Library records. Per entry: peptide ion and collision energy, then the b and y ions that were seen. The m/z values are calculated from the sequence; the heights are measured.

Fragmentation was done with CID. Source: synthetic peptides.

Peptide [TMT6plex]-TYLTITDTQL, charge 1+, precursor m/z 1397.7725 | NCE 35
476.235 / 2 y4
494.281 / 11 b2
607.365 / 20 b3
690.367 / 16 y6
708.413 / 28 b4
821.497 / 41 b5
904.499 / 3 y8
922.545 / 22 b6
1037.572 / 100 b7
1067.562 / 1 y9
1138.619 / 27 b8
1266.678 / 56 b9

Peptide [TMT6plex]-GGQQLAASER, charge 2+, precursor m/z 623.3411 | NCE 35
175.119 / 4 y1
287.192 / 20 b1
304.162 / 7 y2
344.213 / 12 b2
391.194 / 12 y3
462.231 / 24 y4
472.272 / 29 b3
480.249 / 2 y9²⁺
533.268 / 29 y5
600.330 / 97 b4
646.352 / 24 y6
713.414 / 69 b5
774.410 / 23 y7
784.451 / 100 b6
855.489 / 83 b7
902.469 / 10 y8
942.521 / 32 b8
959.490 / 19 y9
1071.563 / 93 b9

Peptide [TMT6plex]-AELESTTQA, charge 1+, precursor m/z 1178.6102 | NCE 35
430.250 / 21 b2
543.334 / 19 b3
672.377 / 61 b4
749.368 / 1 y7
759.409 / 36 b5
860.456 / 42 b6
878.410 / 2 y8
961.504 / 43 b7
1089.562 / 100 b8

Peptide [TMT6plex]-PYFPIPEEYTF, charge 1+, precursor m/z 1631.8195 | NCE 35
490.286 / 11 b2
637.355 / 53 b3
734.407 / 15 b4
785.335 / 14 y6
847.492 / 100 b5
995.472 / 12 y8
1073.587 / 19 b7
1142.540 / 12 y9
1202.630 / 31 b8
1365.693 / 24 b9
1466.740 / 24 b10

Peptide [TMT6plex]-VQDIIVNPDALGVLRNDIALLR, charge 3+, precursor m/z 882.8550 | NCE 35
329.239 / 6 b1
457.297 / 5 b2
472.324 / 2 y4
572.324 / 36 b3
585.408 / 38 y5
620.380 / 1 y11²⁺
685.408 / 11 b4
700.435 / 2 y6
712.441 / 100 y13²⁺
798.492 / 15 b5
814.478 / 5 y7
818.481 / 6 y15²⁺
875.502 / 1 y16²⁺
897.561 / 13 b6
917.043 / 2 b15²⁺
925.036 / 6 y17²⁺
974.065 / 2 b16²⁺
981.578 / 7 y18²⁺
1011.604 / 16 b7
1031.578 / 41 b17²⁺
1038.120 / 37 y19²⁺
1088.120 / 5 b18²⁺
1095.634 / 13 y20²⁺
1123.639 / 14 b19²⁺
1159.663 / 25 y21²⁺
1180.181 / 19 b20²⁺
1223.683 / 28 b9
1236.723 / 13 b21²⁺
1407.804 / 1 b11
1423.874 / 3 y13

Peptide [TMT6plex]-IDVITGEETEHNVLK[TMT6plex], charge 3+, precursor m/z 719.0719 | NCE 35
343.254 / 3 b1
376.276 / 33 y1
420.269 / 23 y5²⁺
458.281 / 22 b2
484.790 / 2 y6²⁺
489.360 / 86 y2
535.314 / 9 y7²⁺
557.350 / 12 b3
588.428 / 48 y3
599.835 / 8 y8²⁺
664.356 / 1 y9²⁺
670.434 / 28 b4
692.867 / 6 y10²⁺
702.471 / 72 y4
727.372 / 25 b11²⁺
743.391 / 7 y11²⁺
771.481 / 14 b5
784.394 / 100 b12²⁺
799.933 / 5 y12²⁺
828.503 / 7 b6
833.928 / 76 b13²⁺
839.530 / 23 y5
849.467 / 18 y13²⁺
890.470 / 22 b14²⁺
906.981 / 9 y14²⁺
957.545 / 25 b7
968.573 / 5 y6
1069.620 / 4 y7
1086.588 / 17 b8
1187.636 / 7 b9
1316.678 / 28 b10
1384.727 / 1 y10

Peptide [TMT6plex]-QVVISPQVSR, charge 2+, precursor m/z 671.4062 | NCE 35
262.151 / 3 y2
358.229 / 83 b1
361.219 / 2 y3
457.297 / 67 b2
489.278 / 5 y4
492.795 / 1 y9²⁺
556.366 / 100 b3
586.331 / 50 y5
756.482 / 87 b5
786.447 / 57 y7
853.534 / 2 b6
885.515 / 73 y8
981.593 / 19 b7
984.584 / 77 y9
1080.661 / 10 b8
1167.693 / 18 b9

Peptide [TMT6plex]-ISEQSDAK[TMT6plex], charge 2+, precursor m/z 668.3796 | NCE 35
343.254 / 24 b1
376.276 / 12 y1
430.286 / 6 b2
447.313 / 92 y2
559.329 / 17 b3
562.340 / 8 y3
649.372 / 18 y4
687.387 / 9 b4
774.419 / 6 b5
777.430 / 18 y5
889.446 / 100 b6
906.473 / 10 y6
960.484 / 9 b7
993.505 / 38 y7

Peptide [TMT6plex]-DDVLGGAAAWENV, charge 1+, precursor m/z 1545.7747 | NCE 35
460.224 / 21 b2
559.292 / 17 b3
672.377 / 29 b4
729.398 / 20 b5
786.419 / 34 b6
857.457 / 63 b7
874.405 / 1 y9
928.494 / 77 b8
987.489 / 2 y10
999.531 / 100 b9
1185.610 / 42 b10
1201.585 / 1 y12
1314.653 / 59 b11
1428.696 / 40 b12

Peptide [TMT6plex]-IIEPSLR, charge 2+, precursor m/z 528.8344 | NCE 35
175.119 / 8 y1
288.203 / 1 y2
343.254 / 18 b1
456.338 / 14 b2
472.288 / 100 y4
585.381 / 88 b3
601.330 / 5 y5
682.434 / 1 b4
714.414 / 40 y6
769.466 / 15 b5
882.550 / 13 b6

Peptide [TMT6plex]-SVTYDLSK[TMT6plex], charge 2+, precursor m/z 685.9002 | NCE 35
317.202 / 17 b1
376.276 / 15 y1
416.271 / 17 b2
463.308 / 19 y2
517.318 / 16 b3
576.392 / 99 y3
680.382 / 1 b4
691.419 / 9 y4
795.409 / 100 b5
854.482 / 21 y5
908.493 / 14 b6
955.530 / 37 y6
995.525 / 9 b7
1054.598 / 15 y7

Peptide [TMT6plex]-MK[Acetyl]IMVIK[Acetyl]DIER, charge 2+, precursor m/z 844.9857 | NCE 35
304.162 / 3 y2
361.211 / 27 b1
417.246 / 73 y3
437.758 / 2 b5²⁺
457.769 / 1 y7²⁺
494.300 / 2 b6²⁺
523.289 / 3 y8²⁺
531.316 / 81 b2
532.273 / 24 y4
579.353 / 4 b7²⁺
636.867 / 3 b8²⁺
644.400 / 64 b3
664.884 / 3 y10²⁺
693.409 / 2 b9²⁺
702.378 / 24 y5
757.930 / 3 b10²⁺
775.441 / 74 b4
815.462 / 51 y6
874.509 / 93 b5
914.531 / 35 y7
987.593 / 74 b6
1045.571 / 94 y8
1157.699 / 30 b7
1158.655 / 78 y9
1272.726 / 100 b8
1328.761 / 56 y10
1385.810 / 10 b9
1514.852 / 31 b10